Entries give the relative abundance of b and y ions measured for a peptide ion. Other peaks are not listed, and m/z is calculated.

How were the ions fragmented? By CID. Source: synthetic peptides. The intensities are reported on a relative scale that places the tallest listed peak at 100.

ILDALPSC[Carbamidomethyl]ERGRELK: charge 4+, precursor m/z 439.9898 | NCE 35
m/z 147.113, h 0.15, id y1
m/z 182.452, h 0.06, id y4³⁺
m/z 227.175, h 8.78, id b2
m/z 253.493, h 0.43, id y6³⁺
m/z 260.197, h 1.39, id y2
m/z 273.174, h 0.07, id y4²⁺
m/z 296.507, h 0.06, id y7³⁺
m/z 342.202, h 1.56, id b3
m/z 378.861, h 0.25, id y9³⁺
m/z 379.735, h 0.22, id y6²⁺
m/z 389.239, h 0.03, id y3
m/z 411.212, h 9.72, id y10³⁺
m/z 413.239, h 2.63, id b4
m/z 444.257, h 0.13, id y7²⁺
m/z 448.907, h 5.87, id y11³⁺
m/z 472.586, h 4.88, id y12³⁺
m/z 499.921, h 0.61, id b13³⁺
m/z 510.928, h 100.00, id y13³⁺
m/z 524.272, h 0.98, id y8²⁺
m/z 526.324, h 1.06, id b5
m/z 537.615, h 0.52, id b14³⁺
m/z 545.341, h 0.35, id y4
m/z 548.623, h 21.95, id y14³⁺
m/z 567.788, h 1.37, id y9²⁺
m/z 602.362, h 0.49, id y5
m/z 616.314, h 46.73, id y10²⁺
m/z 623.376, h 0.04, id b6
m/z 672.856, h 4.59, id y11²⁺
m/z 708.375, h 2.58, id y12²⁺
m/z 710.408, h 0.06, id b7
m/z 758.463, h 0.21, id y6
m/z 765.888, h 0.58, id y13²⁺
m/z 822.430, h 0.02, id y14²⁺
m/z 999.482, h 0.03, id b9

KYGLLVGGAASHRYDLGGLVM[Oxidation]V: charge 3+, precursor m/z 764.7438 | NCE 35
m/z 265.122, h 6.56, id y2
m/z 288.181, h 0.10, id b5²⁺
m/z 292.166, h 0.63, id b2
m/z 349.187, h 0.15, id b3
m/z 364.190, h 2.62, id y3
m/z 366.226, h 0.16, id b7²⁺
m/z 430.255, h 0.29, id b9²⁺
m/z 462.271, h 0.54, id b4
m/z 477.274, h 0.44, id y4
m/z 509.290, h 0.41, id b11²⁺
m/z 534.296, h 0.73, id y5
m/z 575.355, h 1.17, id b5
m/z 591.317, h 1.93, id y6
m/z 638.329, h 1.91, id y11²⁺
m/z 655.870, h 3.50, id b13²⁺
m/z 674.424, h 2.56, id b6
m/z 681.845, h 1.40, id y12²⁺
m/z 704.401, h 6.69, id y7
m/z 717.364, h 1.75, id y13²⁺
m/z 731.445, h 4.59, id b7
m/z 737.402, h 7.65, id b14²⁺
m/z 752.882, h 1.28, id y14²⁺
m/z 781.393, h 0.64, id y15²⁺
m/z 788.466, h 0.55, id b8
m/z 794.915, h 8.97, id b15²⁺
m/z 809.904, h 2.43, id y16²⁺
m/z 819.428, h 0.71, id y8
m/z 851.457, h 10.47, id b16²⁺
m/z 859.438, h 3.45, id y17²⁺
m/z 859.504, h 3.45, id b9
m/z 879.968, h 5.90, id b17²⁺
m/z 908.479, h 9.84, id b18²⁺
m/z 915.980, h 3.27, id y18²⁺
m/z 930.541, h 0.94, id b10
m/z 965.021, h 44.80, id b19²⁺
m/z 972.522, h 0.51, id y19²⁺
m/z 982.491, h 1.50, id y9
m/z 1001.033, h 8.50, id y20²⁺
m/z 1014.555, h 100.00, id b20²⁺
m/z 1017.573, h 2.56, id b11
m/z 1082.565, h 26.20, id y21²⁺
m/z 1088.073, h 6.67, id b21²⁺
m/z 1138.593, h 0.94, id y10
m/z 1154.632, h 0.24, id b12
m/z 1275.651, h 0.41, id y11
m/z 1310.733, h 0.05, id b13
m/z 1362.683, h 0.27, id y12
m/z 1433.721, h 0.09, id y13
m/z 1504.758, h 0.03, id y14
m/z 1561.779, h 0.01, id y15
m/z 1618.801, h 0.04, id y16
m/z 1701.907, h 0.02, id b16

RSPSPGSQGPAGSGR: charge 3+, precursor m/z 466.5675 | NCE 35
m/z 160.090, h 1.31, id y3²⁺
m/z 171.100, h 5.31, id b3²⁺
m/z 175.119, h 21.45, id y1
m/z 224.119, h 3.23, id y5²⁺
m/z 232.140, h 4.99, id y2
m/z 244.140, h 7.40, id b2
m/z 263.143, h 4.86, id b5²⁺
m/z 272.646, h 49.22, id y6²⁺
m/z 291.653, h 5.10, id b6²⁺
m/z 301.156, h 32.93, id y7²⁺
m/z 319.172, h 10.95, id y3
m/z 335.169, h 22.30, id b7²⁺
m/z 341.193, h 4.08, id b3
m/z 365.186, h 21.92, id y8²⁺
m/z 376.194, h 34.91, id y4
m/z 399.199, h 59.67, id b8²⁺
m/z 408.702, h 37.01, id y9²⁺
m/z 427.709, h 73.58, id b9²⁺
m/z 428.225, h 96.14, id b4
m/z 437.212, h 31.37, id y10²⁺
m/z 447.231, h 100.00, id y5
m/z 476.236, h 10.76, id b10²⁺
m/z 485.739, h 28.66, id y11²⁺
m/z 511.754, h 16.35, id b11²⁺
m/z 529.255, h 62.60, id y12²⁺
m/z 540.265, h 24.54, id b12²⁺
m/z 544.284, h 69.92, id y6
m/z 577.781, h 63.53, id y13²⁺
m/z 582.299, h 25.85, id b6
m/z 583.781, h 17.87, id b13²⁺
m/z 601.305, h 44.87, id y7
m/z 612.292, h 22.92, id b14²⁺
m/z 621.297, h 18.79, id y14²⁺
m/z 669.331, h 10.73, id b7
m/z 729.364, h 5.95, id y8
m/z 797.390, h 12.20, id b8
m/z 816.396, h 1.48, id y9
m/z 854.411, h 16.74, id b9